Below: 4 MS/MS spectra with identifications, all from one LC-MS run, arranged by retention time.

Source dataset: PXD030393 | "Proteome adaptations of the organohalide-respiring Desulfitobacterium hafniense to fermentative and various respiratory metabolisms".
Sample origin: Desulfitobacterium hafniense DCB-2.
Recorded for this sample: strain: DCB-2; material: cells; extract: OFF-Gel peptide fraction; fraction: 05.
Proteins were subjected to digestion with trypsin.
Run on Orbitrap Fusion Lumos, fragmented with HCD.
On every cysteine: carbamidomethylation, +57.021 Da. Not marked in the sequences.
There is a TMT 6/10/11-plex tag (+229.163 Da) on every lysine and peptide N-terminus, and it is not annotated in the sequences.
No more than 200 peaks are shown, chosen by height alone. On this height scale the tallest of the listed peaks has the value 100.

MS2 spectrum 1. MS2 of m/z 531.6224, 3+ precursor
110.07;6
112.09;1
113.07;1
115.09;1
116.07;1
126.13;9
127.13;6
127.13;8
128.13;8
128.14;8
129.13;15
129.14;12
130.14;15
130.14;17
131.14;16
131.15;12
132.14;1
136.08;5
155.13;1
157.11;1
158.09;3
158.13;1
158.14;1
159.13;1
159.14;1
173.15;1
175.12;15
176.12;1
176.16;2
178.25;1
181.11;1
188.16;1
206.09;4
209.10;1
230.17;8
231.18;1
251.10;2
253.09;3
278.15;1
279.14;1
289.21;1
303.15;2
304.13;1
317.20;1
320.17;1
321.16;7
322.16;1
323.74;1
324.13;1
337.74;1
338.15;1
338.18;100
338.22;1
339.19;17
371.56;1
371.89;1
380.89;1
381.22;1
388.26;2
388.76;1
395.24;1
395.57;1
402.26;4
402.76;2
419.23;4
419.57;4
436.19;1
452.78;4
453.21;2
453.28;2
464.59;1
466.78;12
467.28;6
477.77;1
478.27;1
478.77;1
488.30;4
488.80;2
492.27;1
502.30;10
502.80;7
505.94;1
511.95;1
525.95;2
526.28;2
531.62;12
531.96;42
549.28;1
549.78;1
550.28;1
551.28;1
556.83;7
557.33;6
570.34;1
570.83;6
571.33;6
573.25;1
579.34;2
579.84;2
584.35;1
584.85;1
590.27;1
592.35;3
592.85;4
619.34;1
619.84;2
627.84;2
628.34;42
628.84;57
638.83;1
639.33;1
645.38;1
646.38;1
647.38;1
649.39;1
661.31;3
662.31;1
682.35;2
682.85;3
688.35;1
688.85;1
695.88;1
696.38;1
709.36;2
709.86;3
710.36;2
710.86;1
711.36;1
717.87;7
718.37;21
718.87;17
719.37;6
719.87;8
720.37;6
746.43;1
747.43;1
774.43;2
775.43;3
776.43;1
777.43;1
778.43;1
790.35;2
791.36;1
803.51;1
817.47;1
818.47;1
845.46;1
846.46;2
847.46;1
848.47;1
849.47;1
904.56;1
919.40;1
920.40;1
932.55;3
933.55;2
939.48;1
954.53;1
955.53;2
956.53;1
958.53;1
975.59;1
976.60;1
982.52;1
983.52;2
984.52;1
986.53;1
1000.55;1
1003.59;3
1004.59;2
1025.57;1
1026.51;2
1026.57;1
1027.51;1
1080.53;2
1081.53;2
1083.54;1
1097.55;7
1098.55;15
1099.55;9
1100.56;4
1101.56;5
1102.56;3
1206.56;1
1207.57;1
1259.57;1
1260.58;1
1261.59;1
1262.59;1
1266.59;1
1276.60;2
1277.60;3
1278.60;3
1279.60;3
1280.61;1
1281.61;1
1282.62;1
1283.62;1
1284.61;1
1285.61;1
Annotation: 175.12 y1 | 338.18 y2 | 453.21 y3 | 590.27 y4 | 661.31 y5 | 790.35 y6 | 919.40 y7 | 638.83 y8^2 | 317.20 b1 | 337.74 b2^2 | 803.51 b3 | 402.26 b3^2 | 932.55 b4 | 466.78 b4^2 | 1003.59 b5 | 502.30 b5^2 | 570.83 b6^2 | 628.34 b7^2 | 157.11 y1-18 | 158.09 y1-17 | 320.17 y2-18 | 321.16 y2-17 | 436.19 y3-17 | 573.25 y4-17 | 619.34 b7-18^2 | 289.21 a1 | 904.56 a4 | 975.59 a5 | 525.95 p-17^3 | 531.62 p^3 | 181.11 int. AH-28 | 209.10 int. AH | 253.09 int. HD | 324.13 int. AHD | 110.07 immonium H | 112.09 immonium R-17 | 136.08 immonium Y | 230.17 whole tag | 126.13 reporter | 127.13 reporter | 127.13 reporter | 128.13 reporter | 128.14 reporter | 129.13 reporter | 129.14 reporter | 130.14 reporter | 130.14 reporter | 131.14 reporter | 131.15 reporter | 132.14 reporter+i | 176.12 y1+i | 231.18 whole tag+i | 322.16 y2-17+i | 339.19 y2+i | 402.76 b3^2+i | 467.28 b4^2+i | 502.80 b5^2+i | 526.28 p-17^3+i | 571.33 b6^2+i | 619.84 b7-18^2+i | 628.84 b7^2+i | 639.33 y8^2+i | 662.31 y5+i | 791.36 y6+i | 920.40 y7+i | 933.55 b4+i | 976.60 a5+i | 1004.59 b5+i
What it could be: {"SKEEAHDYR": "secure"}
Modifications: only the fixed ones; Calculated mass: 1591.8360 Da; Explained intensity: 61%; Backbone bonds with an ion: 8 of 8; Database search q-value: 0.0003

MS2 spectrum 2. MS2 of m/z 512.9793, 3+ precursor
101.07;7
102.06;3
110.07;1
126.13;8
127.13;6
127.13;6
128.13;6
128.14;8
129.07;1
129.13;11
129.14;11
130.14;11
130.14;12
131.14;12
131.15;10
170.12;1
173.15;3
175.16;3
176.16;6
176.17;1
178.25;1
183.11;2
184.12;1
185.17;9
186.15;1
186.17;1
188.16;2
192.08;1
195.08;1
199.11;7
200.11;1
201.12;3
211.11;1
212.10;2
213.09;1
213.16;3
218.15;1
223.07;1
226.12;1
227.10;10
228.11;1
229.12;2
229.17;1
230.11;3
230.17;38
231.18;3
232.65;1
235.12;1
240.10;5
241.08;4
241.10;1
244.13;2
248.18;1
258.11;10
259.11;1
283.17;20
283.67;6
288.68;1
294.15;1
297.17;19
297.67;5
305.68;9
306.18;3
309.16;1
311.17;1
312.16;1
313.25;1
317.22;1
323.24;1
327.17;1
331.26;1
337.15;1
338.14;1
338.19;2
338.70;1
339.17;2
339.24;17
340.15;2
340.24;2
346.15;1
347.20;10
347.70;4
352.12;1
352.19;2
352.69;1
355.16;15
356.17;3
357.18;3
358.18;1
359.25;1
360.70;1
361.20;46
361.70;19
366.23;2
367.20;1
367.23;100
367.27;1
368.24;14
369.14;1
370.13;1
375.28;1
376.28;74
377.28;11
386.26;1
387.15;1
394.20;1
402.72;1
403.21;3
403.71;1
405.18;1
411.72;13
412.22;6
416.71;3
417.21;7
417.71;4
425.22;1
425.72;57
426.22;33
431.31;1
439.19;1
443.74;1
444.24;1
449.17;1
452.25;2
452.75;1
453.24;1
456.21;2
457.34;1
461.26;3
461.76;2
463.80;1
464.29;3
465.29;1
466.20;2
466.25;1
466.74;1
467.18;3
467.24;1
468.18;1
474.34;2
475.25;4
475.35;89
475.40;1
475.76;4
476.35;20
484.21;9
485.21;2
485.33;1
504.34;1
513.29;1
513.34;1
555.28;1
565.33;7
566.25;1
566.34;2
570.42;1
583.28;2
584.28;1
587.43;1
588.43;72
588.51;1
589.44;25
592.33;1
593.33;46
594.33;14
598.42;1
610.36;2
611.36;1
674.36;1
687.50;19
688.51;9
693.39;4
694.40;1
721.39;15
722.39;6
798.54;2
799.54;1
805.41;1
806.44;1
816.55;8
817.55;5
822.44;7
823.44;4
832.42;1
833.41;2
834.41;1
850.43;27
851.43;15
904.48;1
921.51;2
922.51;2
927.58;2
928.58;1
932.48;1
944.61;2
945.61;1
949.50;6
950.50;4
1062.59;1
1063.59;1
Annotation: 376.28 y1 | 475.35 y2 | 588.43 y3 | 687.50 y4 | 816.55 y5 | 944.61 y6 | 367.23 b1 | 464.29 b2 | 232.65 b2^2 | 593.33 b3 | 297.17 b3^2 | 721.39 b4 | 361.20 b4^2 | 850.43 b5 | 425.72 b5^2 | 949.50 b6 | 475.25 b6^2 | 1062.59 b7 | 359.25 y1-17 | 457.34 y2-18 | 570.42 y3-18 | 798.54 y5-18 | 927.58 y6-17 | 463.80 y6-18^2 | 352.19 b4-18^2 | 832.42 b5-18 | 833.41 b5-17 | 416.71 b5-18^2 | 417.21 b5-17^2 | 932.48 b6-17 | 466.25 b6-18^2 | 466.74 b6-17^2 | 339.24 a1 | 565.33 a3 | 693.39 a4 | 822.44 a5 | 921.51 a6 | 185.17 int. VL-28 | 199.11 int. PE-28 | 201.12 int. EV-28 | 211.11 int. EV-18 | 213.16 int. VL | 227.10 int. PE | 229.12 int. EV | 230.11 int. EQ-28 | 240.10 int. EQ-18 | 258.11 int. EQ | 337.15 int. PEQ-18 | 339.17 int. QEV-18 | 355.16 int. PEQ | 357.18 int. QEV | 369.14 int. EQE-18 | 387.15 int. EQE | 484.21 int. PEQE | 583.28 int. PEQEV | 101.07 immonium Q | 102.06 immonium E | 110.07 immonium H | 230.17 whole tag | 126.13 reporter | 127.13 reporter | 127.13 reporter | 128.13 reporter | 128.14 reporter | 129.13 reporter | 129.14 reporter | 130.14 reporter | 130.14 reporter | 131.14 reporter | 131.15 reporter | 186.17 int. VL-28+i | 200.11 int. PE-28+i | 228.11 int. PE+i | 231.18 whole tag+i | 241.10 int. EQ-18+i | 259.11 int. EQ+i | 297.67 b3^2+i | 340.24 a1+i | 352.69 b4-18^2+i | 356.17 int. PEQ+i | 358.18 int. QEV+i | 361.70 b4^2+i | 368.24 b1+i | 377.28 y1+i | 417.71 b5-17^2+i | 426.22 b5^2+i | 465.29 b2+i | 467.24 b6-17^2+i | 475.76 b6^2+i | 476.35 y2+i | 485.21 int. PEQE+i | 566.34 a3+i | 584.28 int. PEQEV+i | 589.44 y3+i | 594.33 b3+i | 688.51 y4+i | 694.40 a4+i | 722.39 b4+i | 799.54 y5-18+i | 817.55 y5+i | 823.44 a5+i | 834.41 b5-17+i | 851.43 b5+i | 922.51 a6+i | 928.58 y6-17+i | 945.61 y6+i | 950.50 b6+i | 1063.59 b7+i
What it could be: {"HPEQEVLVK": "secure"}
Modifications: only the fixed ones; Calculated mass: 1535.9077 Da; Explained intensity: 87%; Backbone bonds with an ion: 8 of 8; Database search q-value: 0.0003

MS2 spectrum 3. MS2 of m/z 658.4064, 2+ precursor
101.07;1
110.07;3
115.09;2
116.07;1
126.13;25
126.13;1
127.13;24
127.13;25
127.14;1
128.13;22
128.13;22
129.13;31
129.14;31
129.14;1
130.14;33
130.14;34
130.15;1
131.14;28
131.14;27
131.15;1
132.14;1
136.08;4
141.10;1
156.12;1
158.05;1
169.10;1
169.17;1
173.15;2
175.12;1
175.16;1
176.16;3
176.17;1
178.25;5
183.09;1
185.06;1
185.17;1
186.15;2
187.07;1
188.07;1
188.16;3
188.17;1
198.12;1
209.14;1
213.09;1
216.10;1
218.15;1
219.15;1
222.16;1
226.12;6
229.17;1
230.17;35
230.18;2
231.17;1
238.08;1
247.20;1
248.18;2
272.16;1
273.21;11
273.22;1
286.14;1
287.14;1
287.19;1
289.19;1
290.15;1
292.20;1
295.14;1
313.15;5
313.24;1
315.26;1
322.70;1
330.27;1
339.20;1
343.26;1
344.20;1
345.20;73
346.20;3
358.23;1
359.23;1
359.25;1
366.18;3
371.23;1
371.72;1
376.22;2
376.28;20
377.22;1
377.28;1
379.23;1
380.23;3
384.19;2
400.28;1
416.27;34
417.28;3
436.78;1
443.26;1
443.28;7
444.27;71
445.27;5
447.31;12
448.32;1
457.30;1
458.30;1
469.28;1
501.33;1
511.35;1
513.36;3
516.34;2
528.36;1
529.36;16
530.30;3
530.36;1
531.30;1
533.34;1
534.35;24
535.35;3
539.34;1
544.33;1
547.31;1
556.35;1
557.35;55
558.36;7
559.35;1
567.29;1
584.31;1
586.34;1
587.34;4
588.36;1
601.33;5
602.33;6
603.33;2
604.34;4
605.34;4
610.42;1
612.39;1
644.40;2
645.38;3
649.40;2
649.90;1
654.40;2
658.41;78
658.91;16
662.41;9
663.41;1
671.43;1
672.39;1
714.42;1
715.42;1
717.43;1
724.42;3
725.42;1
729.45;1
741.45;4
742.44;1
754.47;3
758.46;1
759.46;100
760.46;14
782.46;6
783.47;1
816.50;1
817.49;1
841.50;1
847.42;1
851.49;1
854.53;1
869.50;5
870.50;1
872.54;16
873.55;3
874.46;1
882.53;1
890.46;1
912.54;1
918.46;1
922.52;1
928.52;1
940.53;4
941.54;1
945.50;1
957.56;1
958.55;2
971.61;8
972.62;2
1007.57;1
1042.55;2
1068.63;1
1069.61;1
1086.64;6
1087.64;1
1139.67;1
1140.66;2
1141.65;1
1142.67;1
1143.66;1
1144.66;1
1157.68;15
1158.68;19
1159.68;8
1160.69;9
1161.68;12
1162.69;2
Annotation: 376.28 y1 | 447.31 y2 | 534.35 y3 | 662.41 y4 | 759.46 y5 | 380.23 y5^2 | 872.54 y6 | 436.78 y6^2 | 971.61 y7 | 345.20 b1 | 444.27 b2 | 557.35 b3 | 654.40 b4 | 782.46 b5 | 869.50 b6 | 940.53 b7 | 359.25 y1-17 | 516.34 y3-18 | 644.40 y4-18 | 645.38 y4-17 | 322.70 y4-18^2 | 741.45 y5-18 | 742.44 y5-17 | 371.23 y5-18^2 | 371.72 y5-17^2 | 854.53 y6-18 | 539.34 b3-18 | 851.49 b6-18 | 922.52 b7-18 | 416.27 a2 | 529.36 a3 | 754.47 a5 | 841.50 a6 | 912.54 a7 | 649.40 p-18^2 | 658.41 p^2 | 198.12 int. PQ-28 | 216.10 int. QS | 226.12 int. PQ | 287.14 int. QSA | 295.14 int. PQS-18 | 313.15 int. PQS | 339.20 int. LPQ | 384.19 int. PQSA | 101.07 immonium Q | 230.17 whole tag | 126.13 reporter | 126.13 reporter | 127.13 reporter | 127.13 reporter | 127.14 reporter | 128.13 reporter | 128.13 reporter | 129.13 reporter | 129.14 reporter | 129.14 reporter | 130.14 reporter | 130.14 reporter | 130.15 reporter | 131.14 reporter | 131.14 reporter | 131.15 reporter | 132.14 reporter+i | 231.17 whole tag+i | 346.20 b1+i | 377.28 y1+i | 417.28 a2+i | 445.27 b2+i | 448.32 y2+i | 530.36 a3+i | 535.35 y3+i | 558.36 b3+i | 649.90 p-18^2+i | 658.91 p^2+i | 663.41 y4+i | 760.46 y5+i | 783.47 b5+i | 870.50 b6+i | 873.55 y6+i | 941.54 b7+i | 972.62 y7+i
What it could be: {"DVLPQSAK": "secure"}
Modifications: only the fixed ones; Calculated mass: 1314.7913 Da; Explained intensity: 82%; Backbone bonds with an ion: 7 of 7; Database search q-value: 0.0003

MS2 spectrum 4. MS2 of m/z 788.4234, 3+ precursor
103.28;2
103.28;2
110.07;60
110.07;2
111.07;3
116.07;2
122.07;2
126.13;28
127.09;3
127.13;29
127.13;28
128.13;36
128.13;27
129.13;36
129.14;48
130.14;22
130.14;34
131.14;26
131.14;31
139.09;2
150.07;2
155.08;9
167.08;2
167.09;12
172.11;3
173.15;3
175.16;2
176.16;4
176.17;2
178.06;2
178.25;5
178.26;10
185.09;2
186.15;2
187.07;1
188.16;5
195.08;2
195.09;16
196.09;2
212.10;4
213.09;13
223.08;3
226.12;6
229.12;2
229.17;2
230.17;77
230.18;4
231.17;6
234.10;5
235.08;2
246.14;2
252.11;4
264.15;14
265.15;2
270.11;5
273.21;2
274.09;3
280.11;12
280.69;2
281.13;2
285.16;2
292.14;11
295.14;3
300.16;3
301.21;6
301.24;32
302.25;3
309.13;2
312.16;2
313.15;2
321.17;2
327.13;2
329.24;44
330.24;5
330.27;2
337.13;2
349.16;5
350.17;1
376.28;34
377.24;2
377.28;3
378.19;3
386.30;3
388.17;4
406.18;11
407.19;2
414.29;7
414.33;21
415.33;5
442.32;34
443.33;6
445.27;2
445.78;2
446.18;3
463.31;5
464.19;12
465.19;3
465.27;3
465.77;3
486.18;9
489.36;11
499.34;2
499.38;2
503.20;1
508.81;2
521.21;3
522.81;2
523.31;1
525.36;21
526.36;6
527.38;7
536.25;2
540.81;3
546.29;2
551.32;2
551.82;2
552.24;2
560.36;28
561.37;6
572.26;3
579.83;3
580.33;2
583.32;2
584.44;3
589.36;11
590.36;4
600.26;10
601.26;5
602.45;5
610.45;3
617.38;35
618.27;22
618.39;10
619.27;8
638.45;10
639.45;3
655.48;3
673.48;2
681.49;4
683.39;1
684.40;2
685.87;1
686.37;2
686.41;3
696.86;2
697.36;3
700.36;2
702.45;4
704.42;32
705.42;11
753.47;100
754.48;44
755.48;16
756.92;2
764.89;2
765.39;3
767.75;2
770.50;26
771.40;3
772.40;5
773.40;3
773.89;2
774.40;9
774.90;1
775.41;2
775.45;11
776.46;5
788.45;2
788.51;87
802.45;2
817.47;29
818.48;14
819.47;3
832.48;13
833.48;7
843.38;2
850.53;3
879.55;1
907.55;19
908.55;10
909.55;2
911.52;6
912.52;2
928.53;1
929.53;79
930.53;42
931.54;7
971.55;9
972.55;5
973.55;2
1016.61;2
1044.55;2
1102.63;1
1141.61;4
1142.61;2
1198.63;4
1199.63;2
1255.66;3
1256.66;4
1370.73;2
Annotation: 376.28 y1 | 463.31 y2 | 560.36 y3 | 280.69 y3^2 | 617.38 y4 | 704.42 y5 | 775.45 y6 | 832.48 y7 | 929.53 y8 | 465.27 y8^2 | 1044.55 y9 | 1141.61 y10 | 1198.63 y11 | 1255.66 y12 | 696.86 y13^2 | 773.89 y15^2 | 329.24 b1 | 442.32 b2 | 589.36 b3 | 702.45 b4 | 817.47 b5 | 971.55 b7 | 583.32 b9^2 | 686.41 y5-18 | 911.52 y8-18 | 764.89 y15-18^2 | 525.36 b3-64 | 638.45 b4-64 | 753.47 b5-64 | 850.53 b6-64 | 907.55 b7-64 | 1370.73 b12-64 | 301.24 a1 | 414.33 a2 | 127.09 int. PG-28 | 155.08 int. PG | 167.08 int. PS-18 | 167.09 int. GH-28 | 185.09 int. PS | 195.09 int. GH | 212.10 int. GGP | 213.09 int. DP | 226.12 int. PGA | 229.12 int. LD | 252.11 int. GHG | 270.11 int. DPG | 292.14 int. PGH | 309.13 int. GHGG | 313.15 int. PGAS | 327.13 int. GGPD | 349.16 int. PGHG | 406.18 int. PGHGG | 110.07 immonium H | 230.17 whole tag | 126.13 reporter | 127.13 reporter | 127.13 reporter | 128.13 reporter | 128.13 reporter | 129.13 reporter | 129.14 reporter | 130.14 reporter | 130.14 reporter | 131.14 reporter | 131.14 reporter | 111.07 immonium H+i | 196.09 int. GH+i | 231.17 whole tag+i | 302.25 a1+i | 330.24 b1+i | 350.17 int. PGHG+i | 377.28 y1+i | 407.19 int. PGHGG+i | 415.33 a2+i | 443.33 b2+i | 465.77 y8^2+i | 526.36 b3-64+i | 561.37 y3+i | 590.36 b3+i | 618.39 y4+i | 639.45 b4-64+i | 697.36 y13^2+i | 705.42 y5+i | 754.48 b5-64+i | 755.48 b5-64+2i | 776.46 y6+i | 818.48 b5+i | 819.47 b5+2i | 833.48 y7+i | 908.55 b7-64+i | 909.55 b7-64+2i | 912.52 y8-18+i | 930.53 y8+i | 931.54 y8+2i | 972.55 b7+i | 973.55 b7+2i | 1142.61 y10+i | 1199.63 y11+i | 1256.66 y12+i
What it could be: {"VIM(+15.99)LDPGHGGPDPGASGPSK": "secure"}
Modifications: oxidation on M3; Calculated mass: 2362.2357 Da; Explained intensity: 76%; Backbone bonds with an ion: 18 of 19; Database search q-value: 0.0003